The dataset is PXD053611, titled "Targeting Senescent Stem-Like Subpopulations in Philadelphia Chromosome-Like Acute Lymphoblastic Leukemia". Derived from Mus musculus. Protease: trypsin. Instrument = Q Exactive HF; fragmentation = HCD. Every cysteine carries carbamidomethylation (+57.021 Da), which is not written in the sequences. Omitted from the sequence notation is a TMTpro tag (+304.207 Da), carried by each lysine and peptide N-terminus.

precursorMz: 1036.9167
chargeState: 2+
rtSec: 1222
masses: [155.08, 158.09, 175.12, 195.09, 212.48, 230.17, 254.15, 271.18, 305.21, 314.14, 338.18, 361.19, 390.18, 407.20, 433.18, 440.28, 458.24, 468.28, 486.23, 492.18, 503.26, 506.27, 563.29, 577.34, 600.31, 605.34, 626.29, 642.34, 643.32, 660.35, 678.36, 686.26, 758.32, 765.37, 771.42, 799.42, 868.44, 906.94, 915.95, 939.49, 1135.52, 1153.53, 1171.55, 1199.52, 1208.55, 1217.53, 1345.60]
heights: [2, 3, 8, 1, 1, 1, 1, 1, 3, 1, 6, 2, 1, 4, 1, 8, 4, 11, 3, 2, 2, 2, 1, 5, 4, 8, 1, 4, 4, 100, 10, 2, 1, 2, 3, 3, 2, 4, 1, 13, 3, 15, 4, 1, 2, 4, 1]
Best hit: YHGHS(ph)M(ox)SDPGVS(ph)YR (80%) / YHGHSM(ox)S(ph)DPGVS(ph)YR (20%)
From protein: Pyruvate dehydrogenase E1 component subunit alpha, somatic form, mitochondrial (Pdha1, P35486)
Observed mass: 2071.819 Da
Peak identities (best match):
m/z 155.08: int(PG)
m/z 158.09: y1-NH3
m/z 175.12: y1
m/z 195.09: int(HG)
m/z 254.15: int(PGV)
m/z 305.21: cleaved tag
m/z 338.18: y2
m/z 407.20: y3-H3PO4
m/z 440.28: a1
m/z 468.28: b1
m/z 506.27: y4-H3PO4
m/z 563.29: y5-H3PO4
m/z 577.34: a2
m/z 605.34: b2
m/z 660.35: y6-H3PO4
m/z 758.32: y6
m/z 771.42: a4
m/z 799.42: b4
m/z 868.44: b5-H3PO4
m/z 1217.53: b8-H3PO4